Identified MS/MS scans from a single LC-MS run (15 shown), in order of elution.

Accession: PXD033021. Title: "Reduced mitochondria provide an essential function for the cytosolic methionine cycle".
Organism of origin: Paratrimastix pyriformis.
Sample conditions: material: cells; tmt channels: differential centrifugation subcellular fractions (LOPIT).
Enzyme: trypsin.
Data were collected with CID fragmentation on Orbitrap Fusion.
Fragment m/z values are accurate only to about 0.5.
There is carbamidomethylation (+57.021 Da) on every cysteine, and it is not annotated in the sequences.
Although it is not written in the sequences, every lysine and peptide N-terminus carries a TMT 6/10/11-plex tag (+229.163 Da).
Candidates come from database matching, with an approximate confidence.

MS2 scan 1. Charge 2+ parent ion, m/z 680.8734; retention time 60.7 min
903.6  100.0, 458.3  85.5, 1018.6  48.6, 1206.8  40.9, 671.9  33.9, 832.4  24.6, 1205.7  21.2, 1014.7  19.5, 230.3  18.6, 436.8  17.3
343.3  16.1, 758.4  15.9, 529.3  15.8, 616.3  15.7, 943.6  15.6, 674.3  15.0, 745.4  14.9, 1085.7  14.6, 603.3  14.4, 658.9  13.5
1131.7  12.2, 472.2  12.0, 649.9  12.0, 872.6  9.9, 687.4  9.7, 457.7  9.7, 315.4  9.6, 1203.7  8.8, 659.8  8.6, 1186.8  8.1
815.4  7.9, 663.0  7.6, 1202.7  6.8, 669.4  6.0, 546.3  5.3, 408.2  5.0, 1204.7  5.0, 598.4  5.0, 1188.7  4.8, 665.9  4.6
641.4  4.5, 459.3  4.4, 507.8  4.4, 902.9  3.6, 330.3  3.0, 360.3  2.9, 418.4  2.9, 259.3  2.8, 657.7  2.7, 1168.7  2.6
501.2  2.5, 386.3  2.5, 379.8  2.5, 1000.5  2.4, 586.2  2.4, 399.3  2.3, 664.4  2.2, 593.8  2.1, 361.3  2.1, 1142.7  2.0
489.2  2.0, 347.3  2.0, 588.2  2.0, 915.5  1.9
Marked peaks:
- 347.3: y3
- 418.4: y4
- 489.2: y5
- 546.3: y6
- 603.3: y7
- 674.3: y8
- 745.4: y9
- 832.4: y10
- 903.6: y11
- 1018.6: y12
- 343.3: b1
- 458.3: b2
- 529.3: b3
- 616.3: b4
- 687.4: b5
- 758.4: b6
- 872.6: b8
- 943.6: b9
- 1014.7: b10
- 1085.7: b11
- 1186.8: b12
- 330.3: y3-NH3
- 472.2: y5-NH3
- 1000.5: y12-H2O
- 598.4: b4-H2O
- 669.4: b5-H2O
- 1168.7: b12-H2O
- 315.4: a1
- 915.5: a9
- 671.9: precursor-H2O^2
- 459.3: b2 isotope
Sequence: LDASAAGGAAATR (prob. 99%)

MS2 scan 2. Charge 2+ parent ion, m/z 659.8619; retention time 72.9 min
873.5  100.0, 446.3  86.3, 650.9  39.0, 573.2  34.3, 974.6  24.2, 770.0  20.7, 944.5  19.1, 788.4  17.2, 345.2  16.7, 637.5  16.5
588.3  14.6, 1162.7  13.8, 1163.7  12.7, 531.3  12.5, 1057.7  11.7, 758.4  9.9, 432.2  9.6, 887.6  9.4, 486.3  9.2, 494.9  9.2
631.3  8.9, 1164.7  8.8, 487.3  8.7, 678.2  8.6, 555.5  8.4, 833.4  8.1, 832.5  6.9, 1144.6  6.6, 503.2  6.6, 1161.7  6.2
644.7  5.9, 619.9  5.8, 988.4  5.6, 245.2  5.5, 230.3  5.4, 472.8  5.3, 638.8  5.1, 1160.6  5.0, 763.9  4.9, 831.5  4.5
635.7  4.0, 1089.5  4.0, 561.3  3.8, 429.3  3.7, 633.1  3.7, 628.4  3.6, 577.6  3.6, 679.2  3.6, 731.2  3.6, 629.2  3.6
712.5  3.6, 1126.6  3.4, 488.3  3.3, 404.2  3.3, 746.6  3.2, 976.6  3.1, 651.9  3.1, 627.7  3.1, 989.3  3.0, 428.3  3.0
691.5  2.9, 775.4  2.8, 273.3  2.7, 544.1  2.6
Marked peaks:
- 446.3: y4
- 561.3: y5
- 788.4: y8
- 887.6: y9
- 974.6: y10
- 345.2: b1
- 432.2: b2
- 531.3: b3
- 588.3: b4
- 758.4: b6
- 873.5: b7
- 944.5: b8
- 1057.7: b9
- 1144.6: b10
- 245.2: y2-NH3
- 428.3: y4-H2O
- 429.3: y4-NH3
- 1126.6: b10-H2O
- 404.2: a2
- 650.9: precursor-H2O^2
Sequence: DSVGAVDAISR (prob. 99%)

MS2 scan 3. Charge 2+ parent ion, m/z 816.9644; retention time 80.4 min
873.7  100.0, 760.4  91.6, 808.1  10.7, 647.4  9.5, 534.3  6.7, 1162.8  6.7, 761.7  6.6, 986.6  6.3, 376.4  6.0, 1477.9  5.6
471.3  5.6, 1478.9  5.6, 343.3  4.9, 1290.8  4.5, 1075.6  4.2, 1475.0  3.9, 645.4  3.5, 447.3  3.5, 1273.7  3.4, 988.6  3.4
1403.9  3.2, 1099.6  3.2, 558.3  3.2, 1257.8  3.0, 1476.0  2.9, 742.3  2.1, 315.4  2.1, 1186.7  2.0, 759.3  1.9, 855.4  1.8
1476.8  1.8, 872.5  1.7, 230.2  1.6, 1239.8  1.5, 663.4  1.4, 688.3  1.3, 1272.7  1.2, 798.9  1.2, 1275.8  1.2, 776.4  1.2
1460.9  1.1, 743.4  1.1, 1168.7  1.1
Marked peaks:
- 376.4: y1
- 447.3: y2
- 534.3: y3
- 647.4: y4
- 873.7: y6
- 988.6: y7
- 1075.6: y8
- 1162.8: y9
- 1290.8: y10
- 343.3: b1
- 471.3: b2
- 558.3: b3
- 645.4: b4
- 760.4: b5
- 986.6: b7
- 1099.6: b8
- 1186.7: b9
- 1257.8: b10
- 1272.7: y10-H2O
- 1273.7: y10-NH3
- 742.3: b5-H2O
- 1168.7: b9-H2O
- 315.4: a1
- 808.1: precursor-H2O^2
Sequence: LQSSDPELSAK (prob. 99%)

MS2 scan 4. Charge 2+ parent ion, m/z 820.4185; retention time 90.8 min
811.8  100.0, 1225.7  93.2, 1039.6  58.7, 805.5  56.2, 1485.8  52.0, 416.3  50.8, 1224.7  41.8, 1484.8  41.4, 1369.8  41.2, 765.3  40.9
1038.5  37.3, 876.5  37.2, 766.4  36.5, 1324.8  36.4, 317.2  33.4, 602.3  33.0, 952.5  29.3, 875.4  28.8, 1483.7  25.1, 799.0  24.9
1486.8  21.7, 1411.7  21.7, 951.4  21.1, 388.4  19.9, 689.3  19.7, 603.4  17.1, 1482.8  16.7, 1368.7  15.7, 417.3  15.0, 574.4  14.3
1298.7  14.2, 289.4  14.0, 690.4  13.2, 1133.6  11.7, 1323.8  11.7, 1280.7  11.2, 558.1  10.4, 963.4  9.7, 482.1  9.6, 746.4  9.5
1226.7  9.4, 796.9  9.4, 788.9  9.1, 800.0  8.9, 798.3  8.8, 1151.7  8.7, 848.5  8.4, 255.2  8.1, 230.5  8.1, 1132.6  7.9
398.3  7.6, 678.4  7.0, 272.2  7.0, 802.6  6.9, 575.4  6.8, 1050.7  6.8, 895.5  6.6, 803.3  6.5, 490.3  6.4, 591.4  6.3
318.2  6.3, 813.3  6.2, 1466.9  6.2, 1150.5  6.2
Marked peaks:
- 272.2: y2
- 490.3: y4
- 591.4: y5
- 678.4: y6
- 765.3: y7
- 951.4: y9
- 1038.5: y10
- 1224.7: y11
- 1323.8: y12
- 317.2: b1
- 416.3: b2
- 602.3: b3
- 689.3: b4
- 746.4: b5
- 875.4: b6
- 1150.5: b9
- 1368.7: b11
- 398.3: b2-H2O
- 1132.6: b9-H2O
- 388.4: a2
- 574.4: a3
- 811.8: precursor-H2O^2
- 417.3: b2 isotope
- 603.4: b3 isotope
Sequence: SVWSGESSTFAPR (prob. 99%)

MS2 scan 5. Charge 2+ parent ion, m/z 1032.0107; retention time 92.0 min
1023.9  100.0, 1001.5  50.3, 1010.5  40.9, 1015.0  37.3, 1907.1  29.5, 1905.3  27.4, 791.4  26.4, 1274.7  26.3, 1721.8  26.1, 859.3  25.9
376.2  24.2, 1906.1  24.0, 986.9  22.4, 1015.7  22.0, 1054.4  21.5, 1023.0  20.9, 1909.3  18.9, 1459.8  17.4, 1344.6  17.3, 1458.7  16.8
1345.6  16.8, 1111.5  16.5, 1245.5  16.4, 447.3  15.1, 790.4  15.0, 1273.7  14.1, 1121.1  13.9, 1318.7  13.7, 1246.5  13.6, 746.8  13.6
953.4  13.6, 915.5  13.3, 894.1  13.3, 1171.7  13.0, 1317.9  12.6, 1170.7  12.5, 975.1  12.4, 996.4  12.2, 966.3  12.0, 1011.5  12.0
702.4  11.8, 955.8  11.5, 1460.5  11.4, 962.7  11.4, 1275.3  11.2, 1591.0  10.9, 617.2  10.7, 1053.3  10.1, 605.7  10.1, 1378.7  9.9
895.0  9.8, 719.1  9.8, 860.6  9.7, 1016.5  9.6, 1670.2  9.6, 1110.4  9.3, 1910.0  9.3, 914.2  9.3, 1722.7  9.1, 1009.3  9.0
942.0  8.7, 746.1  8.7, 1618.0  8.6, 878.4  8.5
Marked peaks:
- 376.2: y1
- 447.3: y2
- 790.4: y6
- 953.4: y7
- 1010.5: y8
- 1170.7: y9
- 617.2: b3
- 1053.3: b6
- 1110.4: b7
- 1273.7: b8
- 1344.6: b9
- 1458.7: b10
- 702.4: y5-NH3
- 1245.5: a8
- 1023.0: precursor-H2O^2
- 1023.9: precursor-NH3^2
- 1011.5: y8 isotope
- 1345.6: b9 isotope
- 1459.8: b10 isotope
Sequence: INCEFCGYANGTAK (prob. 99%)

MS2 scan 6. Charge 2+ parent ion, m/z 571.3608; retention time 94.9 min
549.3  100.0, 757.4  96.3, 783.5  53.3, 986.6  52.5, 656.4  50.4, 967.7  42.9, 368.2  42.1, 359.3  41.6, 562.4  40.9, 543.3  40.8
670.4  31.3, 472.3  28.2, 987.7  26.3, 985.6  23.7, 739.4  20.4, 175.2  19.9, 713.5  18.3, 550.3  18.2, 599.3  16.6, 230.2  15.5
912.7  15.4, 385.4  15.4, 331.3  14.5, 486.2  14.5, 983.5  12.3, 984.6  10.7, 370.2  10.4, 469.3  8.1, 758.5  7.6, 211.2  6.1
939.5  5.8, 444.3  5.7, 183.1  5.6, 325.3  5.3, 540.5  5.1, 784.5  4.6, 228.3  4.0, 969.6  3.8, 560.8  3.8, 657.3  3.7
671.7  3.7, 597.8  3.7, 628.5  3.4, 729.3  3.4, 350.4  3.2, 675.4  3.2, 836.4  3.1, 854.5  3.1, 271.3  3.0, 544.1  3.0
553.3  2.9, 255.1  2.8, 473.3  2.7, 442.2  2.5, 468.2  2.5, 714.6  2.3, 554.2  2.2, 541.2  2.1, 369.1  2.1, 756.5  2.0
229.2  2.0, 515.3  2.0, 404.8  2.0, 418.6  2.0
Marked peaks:
- 175.2: y1
- 385.4: y3
- 486.2: y4
- 599.3: y5
- 670.4: y6
- 783.5: y7
- 359.3: b1
- 472.3: b2
- 543.3: b3
- 656.4: b4
- 757.4: b5
- 854.5: b6
- 967.7: b7
- 368.2: y3-NH3
- 468.2: y4-H2O
- 469.3: y4-NH3
- 739.4: b5-H2O
- 836.4: b6-H2O
- 331.3: a1
- 444.3: a2
- 515.3: a3
- 562.4: precursor-H2O^2
- 369.1: y3-NH3 isotope
- 473.3: b2 isotope
- 544.1: b3 isotope
- 657.3: b4 isotope
- 758.5: b5 isotope
- 784.5: y7 isotope
Sequence: ELAITPLR (prob. 99%)

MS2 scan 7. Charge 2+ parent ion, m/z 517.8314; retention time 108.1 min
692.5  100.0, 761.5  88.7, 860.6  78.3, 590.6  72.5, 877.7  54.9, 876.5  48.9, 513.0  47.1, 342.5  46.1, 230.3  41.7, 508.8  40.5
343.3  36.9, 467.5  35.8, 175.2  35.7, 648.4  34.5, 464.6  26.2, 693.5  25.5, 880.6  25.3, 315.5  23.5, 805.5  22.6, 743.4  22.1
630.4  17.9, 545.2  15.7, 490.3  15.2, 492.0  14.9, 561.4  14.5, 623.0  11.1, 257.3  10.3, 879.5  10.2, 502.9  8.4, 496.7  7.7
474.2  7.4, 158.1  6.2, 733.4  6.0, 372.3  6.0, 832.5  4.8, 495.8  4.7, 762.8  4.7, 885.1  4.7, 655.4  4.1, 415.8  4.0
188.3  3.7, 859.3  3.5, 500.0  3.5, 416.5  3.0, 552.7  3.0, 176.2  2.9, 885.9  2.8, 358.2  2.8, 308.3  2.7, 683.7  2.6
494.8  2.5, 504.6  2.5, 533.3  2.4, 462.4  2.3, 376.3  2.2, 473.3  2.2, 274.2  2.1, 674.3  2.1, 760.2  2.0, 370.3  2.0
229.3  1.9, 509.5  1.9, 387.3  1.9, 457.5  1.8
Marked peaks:
- 175.2: y1
- 274.2: y2
- 387.3: y3
- 474.2: y4
- 545.2: y5
- 692.5: y6
- 490.3: b2
- 561.4: b3
- 648.4: b4
- 761.5: b5
- 860.6: b6
- 158.1: y1-NH3
- 257.3: y2-NH3
- 370.3: y3-NH3
- 674.3: y6-H2O
- 630.4: b4-H2O
- 743.4: b5-H2O
- 315.5: a1
- 462.4: a2
- 533.3: a3
- 733.4: a5
- 832.5: a6
- 508.8: precursor-H2O^2
- 693.5: y6 isotope
Sequence: IFASLVR (prob. 99%)

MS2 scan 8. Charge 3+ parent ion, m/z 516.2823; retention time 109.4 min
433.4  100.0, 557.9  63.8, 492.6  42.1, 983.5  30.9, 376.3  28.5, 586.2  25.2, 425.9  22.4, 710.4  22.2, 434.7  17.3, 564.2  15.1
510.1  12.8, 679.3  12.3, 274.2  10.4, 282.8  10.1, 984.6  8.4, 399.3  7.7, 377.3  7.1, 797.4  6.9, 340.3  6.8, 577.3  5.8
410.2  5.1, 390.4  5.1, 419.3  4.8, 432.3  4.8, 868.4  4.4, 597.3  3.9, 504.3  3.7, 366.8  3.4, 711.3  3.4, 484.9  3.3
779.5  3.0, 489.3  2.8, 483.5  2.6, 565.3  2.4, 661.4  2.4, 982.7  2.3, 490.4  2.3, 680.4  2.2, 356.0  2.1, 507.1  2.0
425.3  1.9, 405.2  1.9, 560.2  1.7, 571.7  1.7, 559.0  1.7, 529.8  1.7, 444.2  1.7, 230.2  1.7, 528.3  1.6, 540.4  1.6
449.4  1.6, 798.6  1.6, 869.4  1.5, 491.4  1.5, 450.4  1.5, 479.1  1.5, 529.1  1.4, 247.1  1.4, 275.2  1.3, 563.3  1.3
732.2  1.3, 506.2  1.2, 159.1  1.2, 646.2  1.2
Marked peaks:
- 376.3: y1
- 433.4: y2
- 564.2: y3
- 282.8: y3^2
- 679.3: y4
- 340.3: y4^2
- 419.3: y6^2
- 504.3: y8^2
- 597.3: b3
- 710.4: b4
- 797.4: b5
- 399.3: b5^2
- 868.4: b6
- 434.7: b6^2
- 983.5: b7
- 492.6: b7^2
- 557.9: b8^2
- 661.4: y4-H2O
- 366.8: y5-H2O^2
- 410.2: y6-H2O^2
- 779.5: b5-H2O
- 390.4: b5-H2O^2
- 425.9: b6-H2O^2
- 586.2: b9^2 or y9^2
- 565.3: y3 isotope
- 680.4: y4 isotope
- 711.3: b4 isotope
- 798.6: b5 isotope
- 869.4: b6 isotope
- 984.6: b7 isotope
Sequence: FYGISADMGK (prob. 99%)

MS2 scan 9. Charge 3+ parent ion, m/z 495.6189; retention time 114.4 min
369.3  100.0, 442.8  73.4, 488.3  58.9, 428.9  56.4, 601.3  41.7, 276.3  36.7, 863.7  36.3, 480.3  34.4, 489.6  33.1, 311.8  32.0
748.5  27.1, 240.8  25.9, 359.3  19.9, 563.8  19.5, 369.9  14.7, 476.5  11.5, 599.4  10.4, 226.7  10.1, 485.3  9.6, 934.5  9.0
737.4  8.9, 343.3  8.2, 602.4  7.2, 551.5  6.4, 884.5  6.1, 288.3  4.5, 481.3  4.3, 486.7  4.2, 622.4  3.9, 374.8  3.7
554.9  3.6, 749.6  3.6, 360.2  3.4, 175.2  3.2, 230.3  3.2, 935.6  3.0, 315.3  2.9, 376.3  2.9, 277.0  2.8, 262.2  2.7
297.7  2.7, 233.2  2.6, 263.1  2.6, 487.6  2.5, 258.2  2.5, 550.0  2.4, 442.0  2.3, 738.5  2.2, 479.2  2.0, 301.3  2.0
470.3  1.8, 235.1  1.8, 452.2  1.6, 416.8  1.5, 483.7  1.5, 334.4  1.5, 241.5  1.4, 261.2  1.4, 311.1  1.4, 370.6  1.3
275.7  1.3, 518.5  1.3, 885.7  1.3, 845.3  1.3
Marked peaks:
- 175.2: y1
- 288.3: y2
- 359.3: y3
- 488.3: y4
- 601.3: y5
- 748.5: y6
- 374.8: y6^2
- 934.5: y8
- 343.3: b1
- 480.3: b2
- 240.8: b2^2
- 276.3: b3^2
- 622.4: b4
- 311.8: b4^2
- 737.4: b5
- 369.3: b5^2
- 884.5: b6
- 442.8: b6^2
- 563.8: b8^2
- 599.4: b9^2
- 554.9: b8-H2O^2
- 315.3: a1
- 489.6: precursor-H2O^3
- 481.3: b2 isotope
- 602.4: y5 isotope
- 738.5: b5 isotope
- 749.6: y6 isotope
- 935.6: y8 isotope
Sequence: LHAADFLEALR (prob. 99%)

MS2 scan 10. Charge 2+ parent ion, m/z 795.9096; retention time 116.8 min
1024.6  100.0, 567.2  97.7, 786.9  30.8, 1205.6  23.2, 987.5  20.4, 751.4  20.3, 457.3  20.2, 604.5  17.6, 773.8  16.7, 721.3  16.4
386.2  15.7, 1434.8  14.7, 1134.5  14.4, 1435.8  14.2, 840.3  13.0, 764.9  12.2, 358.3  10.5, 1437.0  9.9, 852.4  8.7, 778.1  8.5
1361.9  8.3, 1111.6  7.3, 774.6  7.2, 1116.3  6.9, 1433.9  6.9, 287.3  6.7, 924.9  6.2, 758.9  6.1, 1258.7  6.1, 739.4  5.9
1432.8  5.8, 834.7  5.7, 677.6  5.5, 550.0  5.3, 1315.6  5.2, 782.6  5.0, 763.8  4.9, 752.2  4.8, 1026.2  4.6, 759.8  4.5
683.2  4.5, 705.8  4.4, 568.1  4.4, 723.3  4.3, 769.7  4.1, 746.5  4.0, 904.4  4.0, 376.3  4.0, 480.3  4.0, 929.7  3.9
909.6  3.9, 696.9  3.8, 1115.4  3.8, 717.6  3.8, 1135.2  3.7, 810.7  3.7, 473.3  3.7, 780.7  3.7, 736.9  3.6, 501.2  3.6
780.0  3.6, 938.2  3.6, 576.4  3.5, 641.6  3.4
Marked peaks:
- 480.3: y4
- 567.2: y5
- 739.4: y7
- 840.3: y8
- 987.5: y9
- 1134.5: y10
- 1205.6: y11
- 287.3: b1
- 386.2: b2
- 457.3: b3
- 604.5: b4
- 751.4: b5
- 852.4: b6
- 909.6: b7
- 1024.6: b8
- 1111.6: b9
- 1258.7: b10
- 1315.6: b11
- 721.3: y7-H2O
- 358.3: a2
- 576.4: a4
- 723.3: a5
- 786.9: precursor-H2O^2
- 568.1: y5 isotope
- 752.2: b5 isotope
Sequence: GVAFFTGDSFGTR (prob. 99%)

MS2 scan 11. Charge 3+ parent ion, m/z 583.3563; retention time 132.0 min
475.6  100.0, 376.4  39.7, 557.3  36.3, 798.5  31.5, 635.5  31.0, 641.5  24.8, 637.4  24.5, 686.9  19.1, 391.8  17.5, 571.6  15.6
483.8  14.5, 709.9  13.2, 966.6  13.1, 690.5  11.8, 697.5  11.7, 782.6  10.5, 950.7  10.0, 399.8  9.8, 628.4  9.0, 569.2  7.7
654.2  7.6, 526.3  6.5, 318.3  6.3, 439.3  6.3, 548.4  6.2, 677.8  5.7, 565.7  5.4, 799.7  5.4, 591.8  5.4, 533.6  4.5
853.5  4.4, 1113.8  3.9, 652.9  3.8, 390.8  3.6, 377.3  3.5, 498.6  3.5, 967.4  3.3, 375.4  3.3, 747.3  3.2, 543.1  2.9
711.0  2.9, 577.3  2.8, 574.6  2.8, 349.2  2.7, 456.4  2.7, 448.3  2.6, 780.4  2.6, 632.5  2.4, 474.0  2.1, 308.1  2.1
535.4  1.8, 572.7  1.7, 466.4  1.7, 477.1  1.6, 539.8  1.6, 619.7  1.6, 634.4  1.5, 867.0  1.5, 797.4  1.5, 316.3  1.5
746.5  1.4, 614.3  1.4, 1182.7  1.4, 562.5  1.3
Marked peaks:
- 376.4: y1
- 635.5: y3
- 318.3: y3^2
- 782.6: y4
- 391.8: y4^2
- 853.5: y5
- 950.7: y6
- 526.3: y7^2
- 456.4: b2
- 697.5: b4
- 798.5: b5
- 399.8: b5^2
- 448.3: b6^2
- 966.6: b7
- 483.8: b7^2
- 1113.8: b8
- 557.3: b8^2
- 637.4: b9^2
- 686.9: b10^2
- 390.8: b5-H2O^2
- 548.4: b8-H2O^2
- 628.4: b9-H2O^2
- 475.6: y2 or y6^2
- 377.3: y1 isotope
- 967.4: b7 isotope
Sequence: LLIQTPAFCVK (prob. 99%)

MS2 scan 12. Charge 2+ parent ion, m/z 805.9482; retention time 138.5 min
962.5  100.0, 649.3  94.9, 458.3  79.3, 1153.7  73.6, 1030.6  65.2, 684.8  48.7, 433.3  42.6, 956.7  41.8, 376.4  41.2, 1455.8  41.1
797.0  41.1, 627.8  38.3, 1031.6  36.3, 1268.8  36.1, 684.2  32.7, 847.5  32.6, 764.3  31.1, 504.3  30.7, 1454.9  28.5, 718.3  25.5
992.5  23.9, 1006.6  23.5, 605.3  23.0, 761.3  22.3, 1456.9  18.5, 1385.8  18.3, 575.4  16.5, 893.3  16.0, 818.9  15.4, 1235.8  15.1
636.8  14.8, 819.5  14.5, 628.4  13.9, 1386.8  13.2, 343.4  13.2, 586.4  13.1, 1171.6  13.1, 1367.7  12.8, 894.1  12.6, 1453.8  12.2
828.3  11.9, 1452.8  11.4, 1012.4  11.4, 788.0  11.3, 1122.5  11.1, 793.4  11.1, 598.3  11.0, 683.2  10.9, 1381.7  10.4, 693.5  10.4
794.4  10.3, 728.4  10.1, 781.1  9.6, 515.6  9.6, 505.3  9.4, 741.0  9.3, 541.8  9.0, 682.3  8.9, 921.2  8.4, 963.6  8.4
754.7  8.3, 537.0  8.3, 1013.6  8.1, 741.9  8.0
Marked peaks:
- 376.4: y1
- 649.3: y3
- 764.3: y4
- 893.3: y5
- 1006.6: y6
- 1153.7: y7
- 1268.8: y8
- 343.4: b1
- 458.3: b2
- 605.3: b3
- 718.3: b4
- 847.5: b5
- 962.5: b6
- 1122.5: b7
- 1235.8: b8
- 797.0: precursor-H2O^2
- 963.6: b6 isotope
Sequence: LDFLEDCLK (prob. 99%)

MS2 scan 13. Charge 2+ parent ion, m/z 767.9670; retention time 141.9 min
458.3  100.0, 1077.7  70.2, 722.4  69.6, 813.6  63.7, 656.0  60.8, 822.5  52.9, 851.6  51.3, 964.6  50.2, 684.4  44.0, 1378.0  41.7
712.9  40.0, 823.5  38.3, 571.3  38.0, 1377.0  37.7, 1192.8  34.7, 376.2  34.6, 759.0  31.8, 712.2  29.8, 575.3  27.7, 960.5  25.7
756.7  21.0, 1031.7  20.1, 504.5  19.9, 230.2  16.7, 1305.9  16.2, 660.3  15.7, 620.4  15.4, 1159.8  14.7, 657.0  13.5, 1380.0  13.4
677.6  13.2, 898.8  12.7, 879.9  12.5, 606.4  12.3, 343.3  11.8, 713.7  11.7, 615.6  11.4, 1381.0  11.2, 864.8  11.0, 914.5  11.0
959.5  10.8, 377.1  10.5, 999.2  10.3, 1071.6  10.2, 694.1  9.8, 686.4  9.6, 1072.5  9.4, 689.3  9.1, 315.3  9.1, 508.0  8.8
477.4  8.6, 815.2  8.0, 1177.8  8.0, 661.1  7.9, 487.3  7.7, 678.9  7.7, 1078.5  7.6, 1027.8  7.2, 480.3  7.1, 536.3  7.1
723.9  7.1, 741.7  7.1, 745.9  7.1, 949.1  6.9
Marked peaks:
- 376.2: y1
- 504.5: y2
- 575.3: y3
- 722.4: y4
- 851.6: y5
- 964.6: y6
- 1077.7: y7
- 1192.8: y8
- 343.3: b1
- 458.3: b2
- 571.3: b3
- 684.4: b4
- 813.6: b5
- 960.5: b6
- 1031.7: b7
- 1159.8: b8
- 487.3: y2-NH3
- 315.3: a1
- 759.0: precursor-H2O^2
- 377.1: y1 isotope
- 1078.5: y7 isotope
Sequence: LDLLEFAQK (prob. 99%)

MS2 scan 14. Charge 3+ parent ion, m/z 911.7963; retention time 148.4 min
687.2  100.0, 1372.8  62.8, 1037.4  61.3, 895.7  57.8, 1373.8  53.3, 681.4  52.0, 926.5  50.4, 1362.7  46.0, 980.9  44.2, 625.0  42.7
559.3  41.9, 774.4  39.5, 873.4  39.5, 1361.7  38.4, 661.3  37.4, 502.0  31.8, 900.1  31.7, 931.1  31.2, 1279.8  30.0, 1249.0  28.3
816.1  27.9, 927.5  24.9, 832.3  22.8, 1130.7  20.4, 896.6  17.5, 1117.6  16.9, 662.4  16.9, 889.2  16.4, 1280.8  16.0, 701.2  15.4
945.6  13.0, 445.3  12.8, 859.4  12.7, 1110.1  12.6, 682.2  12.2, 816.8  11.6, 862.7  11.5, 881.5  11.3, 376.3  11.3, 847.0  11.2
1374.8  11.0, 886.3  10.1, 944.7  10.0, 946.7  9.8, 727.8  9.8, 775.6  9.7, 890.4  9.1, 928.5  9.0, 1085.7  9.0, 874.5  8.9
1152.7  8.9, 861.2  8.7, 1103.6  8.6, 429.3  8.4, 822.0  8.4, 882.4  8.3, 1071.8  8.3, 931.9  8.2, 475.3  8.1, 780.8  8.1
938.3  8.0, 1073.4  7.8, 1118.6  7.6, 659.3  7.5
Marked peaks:
- 926.5: y8
- 1073.4: y9
- 1372.8: y12
- 687.2: y12^2
- 559.3: b3
- 832.3: b6
- 502.0: b8^2
- 1117.6: b9
- 625.0: b10^2
- 1361.7: b11
- 681.4: b11^2
- 822.0: b14-H2O^2
- 895.7: b15-H2O^2
- 927.5: y8 isotope
- 1118.6: b9 isotope
- 1373.8: y12 isotope
Sequence: EEAAAMGIDMLPTTM(+15.99)PEAIEVLR (prob. 90%)

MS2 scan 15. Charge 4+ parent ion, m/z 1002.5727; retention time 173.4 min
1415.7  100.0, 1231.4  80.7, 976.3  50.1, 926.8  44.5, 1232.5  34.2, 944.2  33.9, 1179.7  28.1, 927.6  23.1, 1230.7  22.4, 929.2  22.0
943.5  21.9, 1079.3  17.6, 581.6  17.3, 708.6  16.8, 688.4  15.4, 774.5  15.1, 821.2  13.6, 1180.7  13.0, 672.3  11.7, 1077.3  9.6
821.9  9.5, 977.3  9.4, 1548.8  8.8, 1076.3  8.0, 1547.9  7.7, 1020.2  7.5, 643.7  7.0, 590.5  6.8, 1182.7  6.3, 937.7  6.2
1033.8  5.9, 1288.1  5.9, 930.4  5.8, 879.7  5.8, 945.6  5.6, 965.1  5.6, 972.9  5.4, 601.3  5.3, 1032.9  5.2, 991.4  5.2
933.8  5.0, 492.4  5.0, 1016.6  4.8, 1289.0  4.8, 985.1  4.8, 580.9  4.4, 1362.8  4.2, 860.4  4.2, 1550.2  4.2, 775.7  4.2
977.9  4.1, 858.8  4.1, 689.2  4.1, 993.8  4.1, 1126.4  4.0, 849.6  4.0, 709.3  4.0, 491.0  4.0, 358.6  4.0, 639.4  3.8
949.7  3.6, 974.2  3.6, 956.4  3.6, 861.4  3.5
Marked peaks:
- 672.3: y10^2
- 821.9: y13^2
- 926.8: y15^2
- 976.3: y16^2
- 1032.9: y17^2
- 1076.3: y18^2
- 1230.7: y21^2
- 821.2: y21^3
- 601.3: b4
- 688.4: b5
- 1016.6: b9
- 1179.7: b10
- 1547.9: b14
- 774.5: b14^2
- 929.2: b17^2
- 1020.2: b19-H2O^2
- 689.2: b5 isotope
- 1180.7: b10 isotope
- 1548.8: b14 isotope
Sequence: QAATSPGSSYPSALPLVSLVPLEVAGPAFRPDLLK (prob. 90%)